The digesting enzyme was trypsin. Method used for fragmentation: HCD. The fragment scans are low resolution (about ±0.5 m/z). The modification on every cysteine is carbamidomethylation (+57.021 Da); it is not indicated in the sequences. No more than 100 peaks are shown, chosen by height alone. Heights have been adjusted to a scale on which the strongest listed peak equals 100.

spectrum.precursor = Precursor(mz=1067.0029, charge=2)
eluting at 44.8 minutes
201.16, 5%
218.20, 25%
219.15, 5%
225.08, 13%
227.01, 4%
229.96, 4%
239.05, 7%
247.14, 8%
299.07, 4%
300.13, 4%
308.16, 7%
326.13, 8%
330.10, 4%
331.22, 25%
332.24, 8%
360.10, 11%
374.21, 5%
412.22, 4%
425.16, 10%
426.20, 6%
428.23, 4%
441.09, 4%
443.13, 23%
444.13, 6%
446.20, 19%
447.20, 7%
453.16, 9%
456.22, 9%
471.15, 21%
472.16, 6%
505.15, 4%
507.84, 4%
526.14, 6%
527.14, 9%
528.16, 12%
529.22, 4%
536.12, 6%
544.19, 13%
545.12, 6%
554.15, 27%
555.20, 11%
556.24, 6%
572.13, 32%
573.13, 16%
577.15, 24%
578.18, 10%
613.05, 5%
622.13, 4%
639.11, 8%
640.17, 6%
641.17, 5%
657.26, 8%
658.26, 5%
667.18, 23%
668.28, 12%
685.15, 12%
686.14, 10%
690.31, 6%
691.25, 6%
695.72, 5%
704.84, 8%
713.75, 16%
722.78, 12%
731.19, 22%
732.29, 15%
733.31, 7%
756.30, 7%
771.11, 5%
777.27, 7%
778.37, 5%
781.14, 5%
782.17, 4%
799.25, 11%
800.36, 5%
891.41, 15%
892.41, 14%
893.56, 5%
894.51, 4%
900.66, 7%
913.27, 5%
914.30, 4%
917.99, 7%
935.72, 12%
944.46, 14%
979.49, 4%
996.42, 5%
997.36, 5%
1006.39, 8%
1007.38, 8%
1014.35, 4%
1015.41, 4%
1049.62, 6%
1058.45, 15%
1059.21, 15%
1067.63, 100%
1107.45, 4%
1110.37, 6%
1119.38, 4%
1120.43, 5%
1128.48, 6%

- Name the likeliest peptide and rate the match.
  MDSHTINGGTIDNSIMDLAK (high)

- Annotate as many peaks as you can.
  y2: 218.20
b2: 247.14
y3: 331.22
y4-H2O: 428.23
a4: 443.13
y4: 446.20
y4 M+1: 447.20
b4-H2O: 453.16
b4: 471.15
b4 M+1: 472.16
a5: 544.19
b5-H2O: 554.15
b5-H2O M+1: 555.20
b5: 572.13
b5 M+1: 573.13
y5: 577.15
y5 M+1: 578.18
a6: 657.26
b6: 685.15
y6: 690.31
y7: 777.27
b7: 799.25
b7 M+1: 800.36
y8: 891.41
b9: 913.27
y18²⁺: 944.46
b10-H2O: 996.42
y9: 1006.39
b10: 1014.35
y10: 1119.38

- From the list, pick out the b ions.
  b2, b4, b5, b6, b7, b9 and b10.